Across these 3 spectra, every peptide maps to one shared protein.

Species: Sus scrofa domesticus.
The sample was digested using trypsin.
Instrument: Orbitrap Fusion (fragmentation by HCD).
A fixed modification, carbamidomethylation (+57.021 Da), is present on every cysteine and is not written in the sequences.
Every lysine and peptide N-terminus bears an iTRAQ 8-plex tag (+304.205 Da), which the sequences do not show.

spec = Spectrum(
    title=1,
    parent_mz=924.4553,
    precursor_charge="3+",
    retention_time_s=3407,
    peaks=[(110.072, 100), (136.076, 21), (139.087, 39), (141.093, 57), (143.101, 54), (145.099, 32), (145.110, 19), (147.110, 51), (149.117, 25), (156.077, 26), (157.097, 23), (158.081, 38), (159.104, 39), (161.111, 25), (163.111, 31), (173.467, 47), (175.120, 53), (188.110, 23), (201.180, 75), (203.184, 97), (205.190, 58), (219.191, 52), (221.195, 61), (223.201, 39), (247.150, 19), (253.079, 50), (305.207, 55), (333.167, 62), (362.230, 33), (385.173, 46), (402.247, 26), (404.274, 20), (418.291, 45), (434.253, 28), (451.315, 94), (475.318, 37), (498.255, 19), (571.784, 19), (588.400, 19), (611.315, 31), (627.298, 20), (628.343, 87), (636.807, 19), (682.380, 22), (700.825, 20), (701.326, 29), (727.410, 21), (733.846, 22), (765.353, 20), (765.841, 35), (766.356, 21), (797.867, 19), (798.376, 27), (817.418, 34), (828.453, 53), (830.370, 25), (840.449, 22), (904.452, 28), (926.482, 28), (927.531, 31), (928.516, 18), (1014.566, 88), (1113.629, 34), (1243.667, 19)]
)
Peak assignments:
175.120  y_1+ +R
402.247  y_3+ +VQ
628.343  y_5+ +PE
727.410  y_6+ +V
828.453  y_7+ +T
927.531  y_8+ +V
1014.566  y_9+ +S
1113.629  y_10+ +V
817.418  b_4+
904.452  b_5+ +S
571.784  b_7++ +HT
700.825  b_9++ +EE
765.353  b_10++ +E
611.315  y_5-NH3+
627.298  b_8-H2O++
110.072  Imm-H
701.326  b_9++ isotope
Top candidate: M(ox)FFASHTEEEEVSVTVPEVQR (high, 99%)

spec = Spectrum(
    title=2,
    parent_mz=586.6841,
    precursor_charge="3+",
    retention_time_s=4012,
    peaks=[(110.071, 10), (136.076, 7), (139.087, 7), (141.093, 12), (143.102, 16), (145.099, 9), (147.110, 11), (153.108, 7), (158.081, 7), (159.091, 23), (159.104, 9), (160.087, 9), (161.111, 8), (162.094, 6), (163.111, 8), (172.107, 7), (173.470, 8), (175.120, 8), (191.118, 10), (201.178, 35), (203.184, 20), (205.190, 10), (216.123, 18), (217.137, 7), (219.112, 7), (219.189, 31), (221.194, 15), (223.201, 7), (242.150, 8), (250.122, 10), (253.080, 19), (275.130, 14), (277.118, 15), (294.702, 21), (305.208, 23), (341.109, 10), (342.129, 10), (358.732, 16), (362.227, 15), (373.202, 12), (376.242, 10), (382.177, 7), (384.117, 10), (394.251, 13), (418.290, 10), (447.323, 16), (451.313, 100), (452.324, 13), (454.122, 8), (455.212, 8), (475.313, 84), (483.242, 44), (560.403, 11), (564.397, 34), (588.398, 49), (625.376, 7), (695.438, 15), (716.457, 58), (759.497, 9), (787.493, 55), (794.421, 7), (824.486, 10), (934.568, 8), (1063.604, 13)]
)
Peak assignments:
451.313  y_1+ +K
564.397  y_2+ +L
695.438  y_3+ +M
824.486  y_4+ +E
362.227  b_1+ +G
475.313  b_2+ +L
588.398  b_3+ +L
716.457  b_4+ +Q
787.493  b_5+ +A
934.568  b_6+ +F
1063.604  b_7+ +E
447.323  a_2+
560.403  a_3+
759.497  a_5+
191.118  internal AF-CO
219.112  internal AF
242.150  internal LQ
277.118  internal FE
Top candidate: GLLQAFEMLK (high, 99%)

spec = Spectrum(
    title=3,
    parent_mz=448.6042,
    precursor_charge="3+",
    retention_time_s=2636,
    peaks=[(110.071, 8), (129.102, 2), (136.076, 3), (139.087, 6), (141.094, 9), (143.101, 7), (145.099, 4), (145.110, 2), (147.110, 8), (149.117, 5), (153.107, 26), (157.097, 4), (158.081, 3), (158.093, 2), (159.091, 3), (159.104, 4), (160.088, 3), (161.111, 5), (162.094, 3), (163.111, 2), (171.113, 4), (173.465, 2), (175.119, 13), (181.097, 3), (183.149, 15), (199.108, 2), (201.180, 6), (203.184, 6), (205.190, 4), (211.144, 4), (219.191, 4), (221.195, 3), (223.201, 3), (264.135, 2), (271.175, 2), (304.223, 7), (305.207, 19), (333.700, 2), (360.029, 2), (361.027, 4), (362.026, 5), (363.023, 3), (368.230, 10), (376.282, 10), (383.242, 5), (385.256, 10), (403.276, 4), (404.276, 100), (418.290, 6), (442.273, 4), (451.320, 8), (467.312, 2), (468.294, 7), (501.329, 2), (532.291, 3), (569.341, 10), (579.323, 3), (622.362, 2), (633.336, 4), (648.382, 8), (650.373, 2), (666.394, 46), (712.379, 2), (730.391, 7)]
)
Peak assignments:
175.119  y_1+ +R
385.256  y_3+ +PI
532.291  y_4+ +M(ox)
633.336  y_5+ +T
730.391  y_6+ +P
501.329  b_2+ +VP
158.093  y_1-NH3+
271.175  y_2-NH3+
368.230  y_3-NH3+
468.294  y_4-CH4SO+
569.341  y_5-CH4SO+
666.394  y_6-CH4SO+
712.379  y_6-H2O+
376.282  a_1+
Top candidate: VPIPTM(ox)PIR (high, 99%)

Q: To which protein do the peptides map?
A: Titin (A0A480SN35).